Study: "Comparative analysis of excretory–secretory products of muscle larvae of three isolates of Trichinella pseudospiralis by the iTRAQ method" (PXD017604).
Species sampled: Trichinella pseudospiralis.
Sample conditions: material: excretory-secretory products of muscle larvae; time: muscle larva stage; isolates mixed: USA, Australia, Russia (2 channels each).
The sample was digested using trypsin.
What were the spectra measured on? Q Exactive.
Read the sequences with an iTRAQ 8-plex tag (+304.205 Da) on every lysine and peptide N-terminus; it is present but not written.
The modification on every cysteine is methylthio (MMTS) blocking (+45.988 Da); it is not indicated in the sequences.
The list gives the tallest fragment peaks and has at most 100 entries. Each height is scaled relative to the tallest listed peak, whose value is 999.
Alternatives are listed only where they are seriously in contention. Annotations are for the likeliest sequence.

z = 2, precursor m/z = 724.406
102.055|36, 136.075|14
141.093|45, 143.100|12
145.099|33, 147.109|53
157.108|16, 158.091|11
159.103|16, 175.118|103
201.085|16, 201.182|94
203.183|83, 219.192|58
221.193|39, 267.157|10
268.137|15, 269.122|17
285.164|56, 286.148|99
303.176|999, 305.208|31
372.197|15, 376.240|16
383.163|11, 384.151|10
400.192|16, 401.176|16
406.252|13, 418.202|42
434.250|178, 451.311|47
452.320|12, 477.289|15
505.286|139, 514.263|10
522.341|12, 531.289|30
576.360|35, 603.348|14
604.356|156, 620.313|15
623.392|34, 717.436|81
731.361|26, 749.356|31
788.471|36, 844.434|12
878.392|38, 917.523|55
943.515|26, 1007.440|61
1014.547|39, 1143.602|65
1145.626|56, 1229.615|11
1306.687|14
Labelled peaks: {"175.12": "y1 +R", "303.18": "y2 +Q", "418.20": "y3 +D", "531.29": "y4 +L", "731.36": "y6 +AE", "844.43": "y7 +I", "943.52": "y8 +V", "1014.55": "y9 +A", "434.25": "b1 +E", "505.29": "b2 +A", "604.36": "b3 +V", "717.44": "b4 +I", "788.47": "b5 +A", "917.52": "b6 +E", "1145.63": "b8 +LD", "157.11": "y1-H2O", "158.09": "y1-NH3", "285.16": "y2-H2O", "286.15": "y2-NH3", "400.19": "y3-H2O", "401.18": "y3-NH3", "514.26": "y4-NH3", "406.25": "a1", "477.29": "a2", "576.36": "a3", "201.09": "internal AE", "102.06": "immonium E", "305.21": "whole tag"}
Top candidate: EAVIAELDQR 99%
Molecular formula: C55[13C]7H106N17[15N]O21
Theoretical neutral mass: 1446.7985 Da
Cleavages seen: 9 of 9
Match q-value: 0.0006
Order not fixed by the main ion series: none